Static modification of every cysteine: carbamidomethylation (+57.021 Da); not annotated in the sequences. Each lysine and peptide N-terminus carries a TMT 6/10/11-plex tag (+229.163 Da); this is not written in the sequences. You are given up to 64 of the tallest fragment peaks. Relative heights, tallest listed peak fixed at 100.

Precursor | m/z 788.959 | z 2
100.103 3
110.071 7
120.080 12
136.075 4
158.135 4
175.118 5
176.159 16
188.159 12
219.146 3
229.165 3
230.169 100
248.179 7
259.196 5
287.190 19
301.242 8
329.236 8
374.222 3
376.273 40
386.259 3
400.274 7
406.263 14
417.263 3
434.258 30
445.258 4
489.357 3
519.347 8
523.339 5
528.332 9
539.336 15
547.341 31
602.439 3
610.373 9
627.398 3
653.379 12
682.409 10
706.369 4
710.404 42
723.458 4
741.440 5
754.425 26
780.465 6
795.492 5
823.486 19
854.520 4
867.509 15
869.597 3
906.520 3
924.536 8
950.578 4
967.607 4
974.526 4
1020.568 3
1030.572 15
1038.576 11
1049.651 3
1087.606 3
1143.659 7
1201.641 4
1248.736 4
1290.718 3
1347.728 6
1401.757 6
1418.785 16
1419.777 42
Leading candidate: GFLYITNYK (almost certain)
PTMs: only the fixed ones; Bond coverage: 8 of 8; Protein's organism: Nematostella vectensis
Ions assigned: 120.080 -> imm F, 136.075 -> imm Y, 230.169 -> tag ion, 259.196 -> a1, 287.190 -> b1, 376.273 -> y1, 406.263 -> a2, 434.258 -> b2, 519.347 -> a3, 539.336 -> y2, 547.341 -> b3, 653.379 -> y3, 682.409 -> a4, 710.404 -> b4, 754.425 -> y4, 795.492 -> a5, 823.486 -> b5, 867.509 -> y5, 906.520 -> b6-H2O, 924.536 -> b6, 1020.568 -> b7-H2O, 1030.572 -> y6, 1038.576 -> b7, 1143.659 -> y7, 1201.641 -> b8, 1290.718 -> y8

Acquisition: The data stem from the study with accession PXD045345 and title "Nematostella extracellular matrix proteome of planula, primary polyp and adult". Organism of origin: Nematostella vectensis. Conditions of this sample: material: decellularized mesoglea (extracellular matrix). The protein sample was treated with trypsin for digestion. Instrument for these spectra: Q Exactive.